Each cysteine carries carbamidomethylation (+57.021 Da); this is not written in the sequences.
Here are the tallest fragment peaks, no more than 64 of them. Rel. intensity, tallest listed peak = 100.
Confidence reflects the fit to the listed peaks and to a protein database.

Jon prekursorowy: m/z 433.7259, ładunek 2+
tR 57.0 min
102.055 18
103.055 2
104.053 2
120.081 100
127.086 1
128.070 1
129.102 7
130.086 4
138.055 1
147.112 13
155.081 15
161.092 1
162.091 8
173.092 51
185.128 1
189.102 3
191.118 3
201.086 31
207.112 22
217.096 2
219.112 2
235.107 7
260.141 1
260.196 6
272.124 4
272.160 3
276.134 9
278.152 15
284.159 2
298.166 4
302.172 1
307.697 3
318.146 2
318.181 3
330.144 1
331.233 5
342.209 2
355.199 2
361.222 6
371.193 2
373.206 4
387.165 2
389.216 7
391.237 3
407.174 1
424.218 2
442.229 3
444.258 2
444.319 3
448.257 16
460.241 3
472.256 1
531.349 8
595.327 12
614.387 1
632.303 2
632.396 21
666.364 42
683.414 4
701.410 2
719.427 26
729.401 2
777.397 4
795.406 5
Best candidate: AEAFGLMK
ID confidence: 0.99
Not ruled out: none close
Monoisotopic mass: 865.4368 Da | Precursor error: +0.5 ppm | Bond coverage: 7 of 7 | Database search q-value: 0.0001 | Measured neutral mass: 865.437 Da | Order not shown by the fragments: none
Matched peaks: 102.06 imm E | 104.05 imm M | 120.08 imm F | 129.10 y1-18 | 130.09 y1-17 | 147.11 y1 | 173.09 a2 | 191.12 internal AF-28 | 201.09 b2 | 219.11 internal AF | 260.14 y2-18 | 272.12 b3 | 276.13 internal AFG | 278.15 y2 | 298.17 y5^2 | 318.18 internal FGL | 389.22 internal AFGL | 391.24 y3 | 448.26 y4 | 595.33 y5 | 666.36 y6 | 777.40 y7-18 | 795.41 y7
Probably co-isolated: FSTSLALK, charge 2, m/z 433.75; its peaks: 235.11 b2 | 260.20 y2 | 331.23 y3 | 444.32 y4 | 531.35 y5 | 632.40 y6 | 719.43 y7

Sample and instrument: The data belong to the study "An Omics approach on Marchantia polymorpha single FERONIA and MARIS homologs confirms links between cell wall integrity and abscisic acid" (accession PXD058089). The sample is from Marchantia polymorpha. Sample conditions: run type: fraction series; material: thallus with rhizoids; pooled conditions: Tak-1, Tak-2, Mpfer-1, Mpmri-1; extract: strong cation exchange fractionation; fraction: SCX fraction 7. Enzyme: trypsin. Tandem mass spectra were obtained on Q Exactive Plus by means of HCD fragmentation.